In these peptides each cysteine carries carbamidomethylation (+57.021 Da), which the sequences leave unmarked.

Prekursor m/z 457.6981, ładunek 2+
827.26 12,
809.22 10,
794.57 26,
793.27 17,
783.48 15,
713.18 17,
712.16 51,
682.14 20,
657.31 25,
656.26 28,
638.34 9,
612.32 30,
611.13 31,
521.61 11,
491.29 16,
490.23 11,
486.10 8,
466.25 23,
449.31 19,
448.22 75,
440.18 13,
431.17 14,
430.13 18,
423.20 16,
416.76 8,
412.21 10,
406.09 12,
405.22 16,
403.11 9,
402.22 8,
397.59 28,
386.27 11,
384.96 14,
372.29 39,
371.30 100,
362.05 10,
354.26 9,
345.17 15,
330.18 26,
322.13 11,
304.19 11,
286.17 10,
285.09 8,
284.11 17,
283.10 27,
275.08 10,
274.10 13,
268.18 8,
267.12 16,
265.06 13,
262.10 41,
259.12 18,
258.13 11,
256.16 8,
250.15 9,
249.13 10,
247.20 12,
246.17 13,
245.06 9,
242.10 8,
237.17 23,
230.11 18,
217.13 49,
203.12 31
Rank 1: SDTYWDK (prob. 0.99)
Error: -0.1 ppm
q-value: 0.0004
Protein: Dipeptide-binding protein DppE (dppE, P26906)
Organism: Bacillus subtilis
Explained peaks: 262.10 = y(2) | 448.22 = y(3) | 611.13 = y(4) | 712.16 = y(5) | 827.26 = y(6) | 203.12 = b(2) | 304.19 = b(3) | 286.17 = b(3)-H2O | 449.31 = y(3) 13C | 713.18 = y(5) 13C

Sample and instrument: The sample was obtained from Bacillus subtilis subsp. subtilis NCIB 3610 = ATCC 6051 = DSM 10. Conditions of this sample: strain: NCIB 3610; material: pellicle biofilm cells; time: 28 h. The protease used was trypsin. Spectra were acquired by HCD fragmentation. Low-resolution MS/MS; allow 0.5 m/z on fragment masses.